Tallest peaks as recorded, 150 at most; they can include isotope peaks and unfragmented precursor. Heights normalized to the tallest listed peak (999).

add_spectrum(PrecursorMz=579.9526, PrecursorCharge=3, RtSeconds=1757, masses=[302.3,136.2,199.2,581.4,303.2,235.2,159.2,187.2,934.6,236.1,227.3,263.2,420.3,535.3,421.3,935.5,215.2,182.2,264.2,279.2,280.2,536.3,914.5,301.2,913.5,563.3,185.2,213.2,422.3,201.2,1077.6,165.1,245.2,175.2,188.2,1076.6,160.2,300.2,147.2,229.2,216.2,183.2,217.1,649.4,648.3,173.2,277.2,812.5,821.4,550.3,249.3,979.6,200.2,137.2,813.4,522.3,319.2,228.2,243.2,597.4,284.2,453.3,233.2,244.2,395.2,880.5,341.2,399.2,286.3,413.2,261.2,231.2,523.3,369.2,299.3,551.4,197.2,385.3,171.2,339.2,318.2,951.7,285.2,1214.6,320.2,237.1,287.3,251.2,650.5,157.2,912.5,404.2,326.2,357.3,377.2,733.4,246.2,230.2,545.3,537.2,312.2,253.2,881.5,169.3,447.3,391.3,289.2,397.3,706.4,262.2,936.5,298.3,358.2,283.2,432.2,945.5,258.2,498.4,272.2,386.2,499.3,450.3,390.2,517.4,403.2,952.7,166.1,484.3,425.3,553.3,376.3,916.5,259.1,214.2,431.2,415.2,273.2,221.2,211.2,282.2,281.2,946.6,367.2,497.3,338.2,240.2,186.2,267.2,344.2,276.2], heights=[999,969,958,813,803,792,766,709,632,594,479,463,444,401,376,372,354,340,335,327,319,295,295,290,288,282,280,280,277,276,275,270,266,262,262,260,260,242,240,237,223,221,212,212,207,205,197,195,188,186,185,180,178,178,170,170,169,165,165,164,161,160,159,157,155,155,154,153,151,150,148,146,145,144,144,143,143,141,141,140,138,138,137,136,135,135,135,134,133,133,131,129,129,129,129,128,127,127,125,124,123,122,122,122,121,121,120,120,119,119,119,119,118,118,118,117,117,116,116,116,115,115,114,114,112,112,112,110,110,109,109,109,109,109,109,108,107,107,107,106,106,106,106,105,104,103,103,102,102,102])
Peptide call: LPDSLHYTYLDTSGR - 0.99
Modified residues: none | Elemental formula: C77H116N20O26 | Calculated monoisotopic mass: 1736.8370 Da | Precursor error: -0.6 ppm | Cleavages seen: 9 of 14 | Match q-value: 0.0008 | From protein: Dolichyl-diphosphooligosaccharide--protein glycosyltransferase subunit 1 (Rpn1, A0A7M6UGK8) | Location: 391-405 | Protein's organism: Apis mellifera | Precursor neutral mass: 1736.836 Da | Order not fixed by the main ion series: L1-P2, L5-Y7, T8-Y9, S13-G14
Matched peaks:
ion	m/z
imm. Y	136.2
y4	420.3
y5	535.3
y1	175.2
y6	648.3
y3	319.2
b4	413.2
y8	912.5
b3	326.2
b2	211.2

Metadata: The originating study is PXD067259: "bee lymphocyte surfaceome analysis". Species sampled: Apis mellifera. Cleavage enzyme: trypsin. Instrument and fragmentation method: Orbitrap Exploris 240, HCD. Fragment masses are of low resolution, good to about 0.5 m/z.